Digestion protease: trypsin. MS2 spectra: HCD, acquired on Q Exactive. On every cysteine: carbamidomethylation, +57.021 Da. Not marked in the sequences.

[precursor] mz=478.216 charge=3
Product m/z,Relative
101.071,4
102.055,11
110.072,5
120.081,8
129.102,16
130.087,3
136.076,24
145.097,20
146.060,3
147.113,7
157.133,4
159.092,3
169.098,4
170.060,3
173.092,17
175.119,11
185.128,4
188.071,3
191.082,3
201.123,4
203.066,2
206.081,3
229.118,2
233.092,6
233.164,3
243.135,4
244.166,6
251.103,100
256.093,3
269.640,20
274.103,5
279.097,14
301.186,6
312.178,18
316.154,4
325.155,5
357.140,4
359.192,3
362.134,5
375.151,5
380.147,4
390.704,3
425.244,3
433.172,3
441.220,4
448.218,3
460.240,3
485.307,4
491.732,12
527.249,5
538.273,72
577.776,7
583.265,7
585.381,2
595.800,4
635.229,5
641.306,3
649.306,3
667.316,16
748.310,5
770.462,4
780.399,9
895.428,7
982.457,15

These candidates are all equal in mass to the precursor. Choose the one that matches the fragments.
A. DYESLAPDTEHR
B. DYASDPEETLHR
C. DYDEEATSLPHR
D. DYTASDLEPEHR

Option D.

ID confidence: very strong
Ion assignments: 102.055: Imm-E; 110.072: Imm-H; 136.076: Imm-Y; 145.097: int TA-28; 173.092: int TA; 175.119: y1; 201.123: int DL-28; 203.066: int SD; 229.118: int DL; 243.135: int LE; 251.103: a2; 256.093: int ASD-18; 269.640: y4^2+; 274.103: int ASD; 279.097: b2; 312.178: y2; 325.155: y5-18^2+; 362.134: b3-18; 375.151: int TASD; 380.147: b3; 390.704: y6^2+; 433.172: b4-18; 441.220: y3; 448.218: y7^2+; 491.732: y8^2+; 527.249: y9^2+; 538.273: y4; 577.776: y10^2+; 635.229: b6-18; 649.306: y5-18; 667.316: y5; 748.310: b7-18; 780.399: y6; 895.428: y7; 982.457: y8